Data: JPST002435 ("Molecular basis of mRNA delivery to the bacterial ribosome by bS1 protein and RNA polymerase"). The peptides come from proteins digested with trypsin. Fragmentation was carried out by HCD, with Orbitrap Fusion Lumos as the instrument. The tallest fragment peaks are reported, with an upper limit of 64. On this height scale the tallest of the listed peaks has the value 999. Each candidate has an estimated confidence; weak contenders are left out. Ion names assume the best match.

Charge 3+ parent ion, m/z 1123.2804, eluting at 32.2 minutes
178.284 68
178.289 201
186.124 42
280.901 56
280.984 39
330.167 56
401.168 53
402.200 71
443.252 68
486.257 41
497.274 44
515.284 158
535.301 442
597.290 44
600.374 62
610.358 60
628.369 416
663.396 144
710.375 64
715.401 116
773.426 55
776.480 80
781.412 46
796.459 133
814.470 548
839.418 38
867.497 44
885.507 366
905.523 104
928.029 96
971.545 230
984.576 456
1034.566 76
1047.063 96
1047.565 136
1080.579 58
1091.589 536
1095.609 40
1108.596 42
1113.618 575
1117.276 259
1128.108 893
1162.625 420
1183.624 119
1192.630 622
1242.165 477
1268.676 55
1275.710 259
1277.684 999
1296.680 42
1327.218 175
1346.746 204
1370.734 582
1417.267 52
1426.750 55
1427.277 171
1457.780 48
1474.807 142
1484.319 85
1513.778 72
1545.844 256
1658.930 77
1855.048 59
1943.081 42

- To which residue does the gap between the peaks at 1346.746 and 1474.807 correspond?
  The step is 128.061; glutamine (Q) has residue mass 128.059 and matches it.

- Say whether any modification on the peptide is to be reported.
  No, there is none to report.

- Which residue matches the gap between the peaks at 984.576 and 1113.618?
  The gap amounts to 129.042; the matching residue is glutamate (E) at residue mass 129.043.

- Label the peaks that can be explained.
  [(1277.684, "y25++"), (1128.108, "y22++"), (1192.630, "y23++"), (1370.734, "y27++"), (1113.618, "b11"), (814.470, "b8"), (1091.589, "y10"), (1242.165, "y24++"), (984.576, "b10"), (535.301, "y5"), (1162.625, "y11"), (628.369, "b6"), (885.507, "b9"), (1275.710, "y12"), (1117.276, "p-H2O+++"), (1545.844, "y15"), (971.545, "y19++"), (1346.746, "y13"), (1327.218, "y26++"), (1427.277, "y28++"), (515.284, "b5"), (663.396, "y6"), (1474.807, "y14"), (1047.565, "b21++ 13C"), (796.459, "b8-H2O"), (1183.624, "y23-H2O++"), (715.401, "b7"), (905.523, "y8"), (1047.063, "b21++"), (928.029, "y18++"), (776.480, "y7"), (1658.930, "y16"), (1034.566, "y9"), (1513.778, "b15"), (402.200, "b4"), (443.252, "int. TDLI"), (600.374, "a6"), (610.358, "b6-H2O"), (1855.048, "y18"), (330.167, "int. TDL"), (1426.750, "b14"), (1268.676, "y25-H2O++"), (773.426, "y15++"), (401.168, "int. PTDS"), (1417.267, "b28++"), (1457.780, "y14-NH3"), (867.497, "b9-H2O"), (497.274, "b5-H2O"), (597.290, "int. PTDSPV"), (1296.680, "b26++"), (186.124, "b2"), (1095.609, "b11-H2O")]

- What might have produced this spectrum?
  GKTDLISVAVEPTDSPVIAQALAGEEIKPGPHK
Conf.: 0.99
Lower-ranked matches: none close